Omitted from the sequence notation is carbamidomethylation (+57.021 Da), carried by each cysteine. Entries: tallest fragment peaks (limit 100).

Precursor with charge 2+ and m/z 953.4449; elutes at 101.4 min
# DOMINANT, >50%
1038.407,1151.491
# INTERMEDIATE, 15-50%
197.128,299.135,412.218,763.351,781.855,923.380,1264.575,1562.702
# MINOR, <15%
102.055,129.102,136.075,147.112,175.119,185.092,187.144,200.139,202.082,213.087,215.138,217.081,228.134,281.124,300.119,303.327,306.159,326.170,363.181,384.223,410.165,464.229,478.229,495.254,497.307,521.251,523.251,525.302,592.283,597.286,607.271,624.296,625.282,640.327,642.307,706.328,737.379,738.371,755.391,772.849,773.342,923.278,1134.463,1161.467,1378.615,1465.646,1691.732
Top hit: LTEPSNILDCGNAGTGMR
Probability: 99%
Monoisotopic mass: 1904.8720 Da; Intensity explained: 88%; Bond coverage: 16 of 17; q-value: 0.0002; Measured neutral mass: 1904.875 Da; Stretches of unproven order: L1-T2
Peak assignments: 1151.491: y11 | 1038.407: y10 | 923.380: y9 | 781.855: y15(2+) | 412.218: int. PSNI | 197.128: b2-H2O | 299.135: int. PSN | 1562.702: y15 | 763.351: y8 | 1264.575: y12 | 326.170: b3-H2O | 1378.615: y13 | 592.283: y6 | 521.251: y5 | 1465.646: y14 | 175.119: y1 | 773.342: y15-NH3(2+) | 640.327: int. PSNILD | 525.302: int. PSNIL | 363.181: y3 | 215.138: b2 | 625.282: b6-NH3 | 624.296: b6-H2O | 187.144: a2 | 281.124: int. PSN-H2O | 772.849: y15-H2O(2+) | 706.328: y7 | 737.379: b7-H2O | 755.391: b7 | 1134.463: y11-NH3 | 642.307: b6 | 185.092: int. PS | 228.134: int. NI | 464.229: y4 | 202.082: int. SN | 738.371: b7-NH3 | 1691.732: y16 | 200.139: int. NI-CO | 306.159: y2 | 102.055: immonium E

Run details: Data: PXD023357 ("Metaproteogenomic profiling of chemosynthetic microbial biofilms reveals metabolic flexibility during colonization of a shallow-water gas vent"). Sample conditions: organism: microbial mat metagenome (Epsilon- and Gammaproteobacteria); material: filamentous microbial biofilm; setting: shallow-water marine gas vent, about 3 m depth; extract: total protein, Laemmli buffer and urea, in-gel trypsin digest; method: label-free nanoLC-MS/MS, C18, Q Exactive HF, data-dependent acquisition. The digest was prepared with trypsin.